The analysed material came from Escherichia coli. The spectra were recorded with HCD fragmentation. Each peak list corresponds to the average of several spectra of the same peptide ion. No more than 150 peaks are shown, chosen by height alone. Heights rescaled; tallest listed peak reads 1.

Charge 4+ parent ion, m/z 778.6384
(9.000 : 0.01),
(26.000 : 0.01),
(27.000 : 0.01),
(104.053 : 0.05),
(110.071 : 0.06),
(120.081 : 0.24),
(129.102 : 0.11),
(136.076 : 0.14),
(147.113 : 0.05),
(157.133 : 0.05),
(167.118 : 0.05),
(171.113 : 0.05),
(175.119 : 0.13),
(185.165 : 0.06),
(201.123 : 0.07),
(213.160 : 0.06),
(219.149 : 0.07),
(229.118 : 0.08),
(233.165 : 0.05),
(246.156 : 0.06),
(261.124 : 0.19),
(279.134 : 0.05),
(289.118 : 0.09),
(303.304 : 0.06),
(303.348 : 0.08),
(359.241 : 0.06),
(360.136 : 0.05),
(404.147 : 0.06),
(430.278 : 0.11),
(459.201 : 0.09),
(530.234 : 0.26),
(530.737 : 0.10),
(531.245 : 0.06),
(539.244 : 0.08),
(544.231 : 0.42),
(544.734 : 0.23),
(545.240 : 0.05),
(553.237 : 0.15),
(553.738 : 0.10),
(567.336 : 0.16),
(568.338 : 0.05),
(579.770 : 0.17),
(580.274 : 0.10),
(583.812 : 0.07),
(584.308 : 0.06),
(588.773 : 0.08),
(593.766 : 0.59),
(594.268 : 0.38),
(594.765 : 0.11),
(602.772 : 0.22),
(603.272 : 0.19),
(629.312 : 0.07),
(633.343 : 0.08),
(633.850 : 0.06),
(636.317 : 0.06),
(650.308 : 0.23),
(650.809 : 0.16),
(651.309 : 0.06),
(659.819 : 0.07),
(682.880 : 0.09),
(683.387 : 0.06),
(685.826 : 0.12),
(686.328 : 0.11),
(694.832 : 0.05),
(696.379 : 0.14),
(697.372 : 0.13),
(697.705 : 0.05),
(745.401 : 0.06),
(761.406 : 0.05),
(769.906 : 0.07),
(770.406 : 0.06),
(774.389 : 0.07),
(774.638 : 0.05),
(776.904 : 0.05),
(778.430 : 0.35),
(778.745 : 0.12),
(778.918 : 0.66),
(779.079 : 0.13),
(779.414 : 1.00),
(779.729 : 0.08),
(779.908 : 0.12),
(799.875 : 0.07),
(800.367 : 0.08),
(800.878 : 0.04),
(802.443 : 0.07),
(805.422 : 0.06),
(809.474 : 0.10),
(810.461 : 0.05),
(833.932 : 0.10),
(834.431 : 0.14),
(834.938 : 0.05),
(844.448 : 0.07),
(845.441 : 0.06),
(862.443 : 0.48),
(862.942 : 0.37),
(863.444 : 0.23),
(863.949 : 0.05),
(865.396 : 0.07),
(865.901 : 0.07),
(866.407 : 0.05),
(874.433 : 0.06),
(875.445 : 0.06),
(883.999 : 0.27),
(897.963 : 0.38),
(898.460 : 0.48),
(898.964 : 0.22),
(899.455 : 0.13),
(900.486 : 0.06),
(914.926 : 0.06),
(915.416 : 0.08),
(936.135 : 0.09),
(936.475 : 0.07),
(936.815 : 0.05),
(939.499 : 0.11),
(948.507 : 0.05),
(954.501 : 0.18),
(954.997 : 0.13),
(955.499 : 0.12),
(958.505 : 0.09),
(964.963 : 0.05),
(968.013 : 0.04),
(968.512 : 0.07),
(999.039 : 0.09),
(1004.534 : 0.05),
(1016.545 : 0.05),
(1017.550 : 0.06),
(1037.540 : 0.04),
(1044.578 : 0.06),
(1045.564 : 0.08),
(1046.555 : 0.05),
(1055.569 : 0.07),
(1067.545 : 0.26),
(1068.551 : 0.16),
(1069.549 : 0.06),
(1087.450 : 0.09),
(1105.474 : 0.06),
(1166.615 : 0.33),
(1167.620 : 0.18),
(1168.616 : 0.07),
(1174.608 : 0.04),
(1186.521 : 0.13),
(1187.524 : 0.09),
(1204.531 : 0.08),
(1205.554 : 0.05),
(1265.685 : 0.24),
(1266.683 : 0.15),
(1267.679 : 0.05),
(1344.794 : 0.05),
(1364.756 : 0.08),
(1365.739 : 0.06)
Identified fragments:
175.119 y_1
246.156 y_2
359.241 y_3
430.278 y_4
567.336 y_5
696.379 y_6
1067.545 y_9
1166.615 y_10
583.812 y_10++
1265.685 y_11
633.343 y_11++
1364.756 y_12
682.880 y_12++
776.904 y_14++
805.422 y_15++
833.932 y_16++
862.443 y_17++
897.963 y_18++
954.501 y_19++
1105.474 b_9
553.237 b_9++
1204.531 b_10
602.772 b_10++
694.832 b_12++
1087.450 b_9-H2O
544.231 b_9-H2O++
1186.521 b_10-H2O
593.766 b_10-H2O++
650.308 b_11-H2O++
685.826 b_12-H2O++
799.875 b_16-H2O++
800.367 b_16-NH3++
865.396 b_17-H2O++
914.926 b_18-H2O++
915.416 b_18-NH3++
774.389 parent-NH3++++
185.165 VI-CO internal
201.123 VE-CO internal
213.160 VI internal
229.118 VE internal
104.053 imm(M)
110.071 imm(H)
120.081 imm(F)
136.076 imm(Y)
544.734 b_9-H2O++ iso1
545.240 b_9-H2O++ iso2
553.738 b_9++ iso1
568.338 y_5 iso1
584.308 y_10++ iso1
594.268 b_10-H2O++ iso1
594.765 b_10-H2O++ iso2
603.272 b_10++ iso1
633.850 y_11++ iso1
650.809 b_11-H2O++ iso1
651.309 b_11-H2O++ iso2
683.387 y_12++ iso1
686.328 b_12-H2O++ iso1
774.638 parent-NH3++++ iso1
800.878 b_16-NH3++ iso1
834.431 y_16++ iso1
834.938 y_16++ iso2
862.942 y_17++ iso1
863.444 y_17++ iso2
863.949 y_17++ iso3
865.901 b_17-H2O++ iso1
866.407 b_17-H2O++ iso2
898.460 y_18++ iso1
898.964 y_18++ iso2
899.455 y_18++ iso3
954.997 y_19++ iso1
955.499 y_19++ iso2
1068.551 y_9 iso1
1069.549 y_9 iso2
1167.620 y_10 iso1
1168.616 y_10 iso2
1187.524 b_10-H2O iso1
1266.683 y_11 iso1
1267.679 y_11 iso2
1365.739 y_12 iso1
Possible peptides: {"TYDAHR(ac)DGFVIAGGGGMVVVEELEHALAR": 0.99}
Modifications: acetylation on R6
Intensity explained: 61%
Bonds covered: 17 of 28